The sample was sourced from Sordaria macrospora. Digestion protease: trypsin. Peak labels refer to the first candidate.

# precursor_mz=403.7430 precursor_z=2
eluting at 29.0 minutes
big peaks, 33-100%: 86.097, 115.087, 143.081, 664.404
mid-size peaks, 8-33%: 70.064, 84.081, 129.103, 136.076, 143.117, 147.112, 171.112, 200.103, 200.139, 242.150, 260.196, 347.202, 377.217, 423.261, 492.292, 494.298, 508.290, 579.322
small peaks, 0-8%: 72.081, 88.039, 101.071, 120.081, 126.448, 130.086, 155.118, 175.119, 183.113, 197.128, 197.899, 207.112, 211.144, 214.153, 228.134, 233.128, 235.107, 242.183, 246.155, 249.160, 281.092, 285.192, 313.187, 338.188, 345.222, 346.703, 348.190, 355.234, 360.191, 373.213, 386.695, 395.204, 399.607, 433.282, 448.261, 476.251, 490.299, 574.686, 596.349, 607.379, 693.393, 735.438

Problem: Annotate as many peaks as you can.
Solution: 147.112 is y1, 260.196 is y2, 423.261 is y3, 494.298 is y4, 607.379 is y5, 664.404 is y6, 735.438 is y7, 143.081 is b2, 200.103 is b3, 313.187 is b4, 129.103 is y1-H2O, 130.086 is y1-NH3, 115.087 is a2, 285.192 is a4, 143.117 is int GL-CO, 171.112 is int GL, 207.112 is int AY-CO, 235.107 is int AY, 242.150 is int AGL, 348.190 is int LAY, 84.081 is imm K-NH3, 86.097 is imm L/I, 136.076 is imm Y

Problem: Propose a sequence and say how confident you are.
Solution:
- AAGLAYLK (secure)